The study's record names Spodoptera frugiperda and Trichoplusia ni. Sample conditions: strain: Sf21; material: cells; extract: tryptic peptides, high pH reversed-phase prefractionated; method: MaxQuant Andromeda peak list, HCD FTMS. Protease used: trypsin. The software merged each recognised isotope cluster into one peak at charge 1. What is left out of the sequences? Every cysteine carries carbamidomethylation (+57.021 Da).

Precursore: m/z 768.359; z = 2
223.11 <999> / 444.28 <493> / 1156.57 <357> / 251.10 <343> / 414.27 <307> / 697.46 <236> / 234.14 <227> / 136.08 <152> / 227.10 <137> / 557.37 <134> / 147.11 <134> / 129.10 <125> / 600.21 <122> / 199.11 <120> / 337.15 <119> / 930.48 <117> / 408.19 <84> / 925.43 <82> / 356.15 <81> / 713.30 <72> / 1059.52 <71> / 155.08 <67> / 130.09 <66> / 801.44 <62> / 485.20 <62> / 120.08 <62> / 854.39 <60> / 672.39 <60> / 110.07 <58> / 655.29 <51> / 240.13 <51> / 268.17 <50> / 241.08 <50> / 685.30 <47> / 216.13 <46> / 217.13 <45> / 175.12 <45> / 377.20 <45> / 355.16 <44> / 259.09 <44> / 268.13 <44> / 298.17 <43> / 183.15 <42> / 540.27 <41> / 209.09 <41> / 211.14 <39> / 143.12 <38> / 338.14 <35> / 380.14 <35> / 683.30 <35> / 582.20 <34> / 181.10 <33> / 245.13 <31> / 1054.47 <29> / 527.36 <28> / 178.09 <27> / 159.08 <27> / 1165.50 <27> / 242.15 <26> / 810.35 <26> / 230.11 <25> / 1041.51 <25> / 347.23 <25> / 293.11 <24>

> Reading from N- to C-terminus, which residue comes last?
That is lysine (K).

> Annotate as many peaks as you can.
| m/z | ion |
|---|---|
| 147.11 | y1 |
| 234.14 | y2 |
| 347.23 | y3 |
| 444.28 | y4 |
| 557.37 | y5 |
| 672.39 | y6 |
| 801.44 | y7 |
| 930.48 | y8 |
| 1059.52 | y9 |
| 1156.57 | y10 |
| 251.10 | b2 |
| 380.14 | b3 |
| 129.10 | y1-H2O |
| 130.09 | y1-NH3 |
| 216.13 | y2-H2O |
| 1041.51 | y9-H2O |
| 223.11 | a2 |
| 183.15 | int. LP-CO |
| 199.11 | int. EP-CO |
| 209.09 | int. EP-H2O |
| 211.14 | int. LP |
| 227.10 | int. EP |
| 241.08 | int. EE-H2O |
| 259.09 | int. EE |
| 293.11 | int. YE |
| 298.17 | int. PIS |
| 338.14 | int. EPE-H2O |
| 356.15 | int. EPE |
| 600.21 | int. PEEED |
| 713.30 | int. PEEEDL |
| 136.08 | imm. Y |

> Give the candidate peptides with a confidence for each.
{"SYEPEEEDLPISK": "high, 99%"}

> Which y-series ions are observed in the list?
y1, y2, y3, y4, y5, y6, y7, y8, y9 and y10.